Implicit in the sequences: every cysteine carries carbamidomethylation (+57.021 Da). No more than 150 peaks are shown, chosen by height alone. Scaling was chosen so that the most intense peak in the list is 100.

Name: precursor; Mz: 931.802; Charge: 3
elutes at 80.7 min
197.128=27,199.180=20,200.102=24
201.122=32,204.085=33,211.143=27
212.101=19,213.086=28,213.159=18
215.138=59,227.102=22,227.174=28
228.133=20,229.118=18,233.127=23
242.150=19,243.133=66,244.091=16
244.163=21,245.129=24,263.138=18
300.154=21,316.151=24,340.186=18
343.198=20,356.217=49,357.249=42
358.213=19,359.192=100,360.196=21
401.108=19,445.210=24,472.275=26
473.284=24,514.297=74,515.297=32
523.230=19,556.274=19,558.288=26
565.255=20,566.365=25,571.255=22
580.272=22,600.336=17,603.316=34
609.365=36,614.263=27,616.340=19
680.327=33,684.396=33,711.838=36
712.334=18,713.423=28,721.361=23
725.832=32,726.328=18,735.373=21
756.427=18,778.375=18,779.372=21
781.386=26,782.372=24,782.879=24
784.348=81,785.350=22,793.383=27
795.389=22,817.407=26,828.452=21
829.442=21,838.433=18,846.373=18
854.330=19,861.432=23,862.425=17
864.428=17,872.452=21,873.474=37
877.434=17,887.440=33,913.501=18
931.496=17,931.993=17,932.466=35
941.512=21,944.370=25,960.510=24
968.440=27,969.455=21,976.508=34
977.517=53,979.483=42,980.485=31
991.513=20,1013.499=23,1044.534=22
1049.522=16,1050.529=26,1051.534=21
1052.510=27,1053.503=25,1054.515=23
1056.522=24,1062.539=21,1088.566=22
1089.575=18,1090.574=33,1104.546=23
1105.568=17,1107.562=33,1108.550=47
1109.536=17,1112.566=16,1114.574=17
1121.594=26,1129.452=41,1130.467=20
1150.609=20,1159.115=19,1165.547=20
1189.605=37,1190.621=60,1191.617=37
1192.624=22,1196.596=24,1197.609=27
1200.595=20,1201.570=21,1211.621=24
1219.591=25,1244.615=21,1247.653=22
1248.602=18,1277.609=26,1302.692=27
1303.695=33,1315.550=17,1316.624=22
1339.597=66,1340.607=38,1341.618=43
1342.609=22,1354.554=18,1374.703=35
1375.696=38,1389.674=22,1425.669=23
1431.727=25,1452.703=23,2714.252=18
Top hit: EILVGDVGQTVDDPYATFVK[+43.0058]MLPDK, very low, 35%; else anything else, moderate, 65%
Assignments:
* 215.138 = a2
* 243.133 = b2
* 356.217 = b3
* 359.192 = y3
* 360.196 = y3 isotope
* 472.275 = y4
* 603.316 = y5
* 1121.594 = y9
* 1219.591 = y22(2+)

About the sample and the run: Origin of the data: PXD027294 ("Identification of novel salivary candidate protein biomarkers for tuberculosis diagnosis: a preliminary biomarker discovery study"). Sample: Homo sapiens. The sample: material: saliva. The peptides come from proteins digested with trypsin. The mass spectrometer used was Q Exactive, with HCD as the fragmentation method.